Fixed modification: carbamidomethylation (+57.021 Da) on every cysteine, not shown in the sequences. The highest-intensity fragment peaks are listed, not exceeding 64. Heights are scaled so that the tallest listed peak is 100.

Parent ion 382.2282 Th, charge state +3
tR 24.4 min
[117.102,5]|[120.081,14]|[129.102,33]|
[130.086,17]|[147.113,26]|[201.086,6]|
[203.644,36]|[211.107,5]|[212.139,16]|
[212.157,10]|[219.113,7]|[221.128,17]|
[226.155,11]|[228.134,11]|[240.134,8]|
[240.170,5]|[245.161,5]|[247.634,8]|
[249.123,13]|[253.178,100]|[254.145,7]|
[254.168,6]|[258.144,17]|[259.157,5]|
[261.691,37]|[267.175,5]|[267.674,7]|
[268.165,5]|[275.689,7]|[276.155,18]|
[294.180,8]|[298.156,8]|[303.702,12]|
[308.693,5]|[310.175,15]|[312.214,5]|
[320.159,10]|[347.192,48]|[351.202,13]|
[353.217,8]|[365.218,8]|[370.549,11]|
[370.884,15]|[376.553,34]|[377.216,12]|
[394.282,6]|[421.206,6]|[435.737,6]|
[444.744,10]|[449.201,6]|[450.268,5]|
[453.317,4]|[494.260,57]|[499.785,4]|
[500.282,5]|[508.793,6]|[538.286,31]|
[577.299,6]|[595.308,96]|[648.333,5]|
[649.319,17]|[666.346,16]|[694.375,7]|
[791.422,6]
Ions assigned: 120.081: F immonium, 129.102: b2^2+, 130.086: y1-17, 147.113: y1, 201.086: internal AE, 219.113: internal FA, 221.128: internal TF-28, 226.155: b4^2+, 240.170: b2-17, 247.634: y4^2+, 249.123: internal TF, 258.144: y2-18, 267.175: b5-17^2+, 275.689: b5^2+, 276.155: y2, 294.180: internal PPV, 298.156: y5^2+, 320.159: internal TFA, 347.192: y3, 376.553: parent-17^3+, 435.737: y8-18^2+, 444.744: y8^2+, 449.201: internal TFAE, 494.260: y4, 499.785: b9^2+, 500.282: y9-17^2+, 508.793: y9^2+, 577.299: y5-18, 595.308: y5, 694.375: y6, 791.422: y7
Proposed sequence: KKPPVTFAEK
ID confidence: very high
Not ruled out: none
Elemental formula: C54H89N13O14
Intensity explained: 53%
Bond coverage: 9 of 9
Protein match: Tripartite motif-containing protein 29 (TRIM29, Q14134)
Location: 115-124
Organism: Homo sapiens
Residues whose order the peaks leave open: none

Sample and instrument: The sample material stems from Homo sapiens. Fragmentation was carried out by HCD.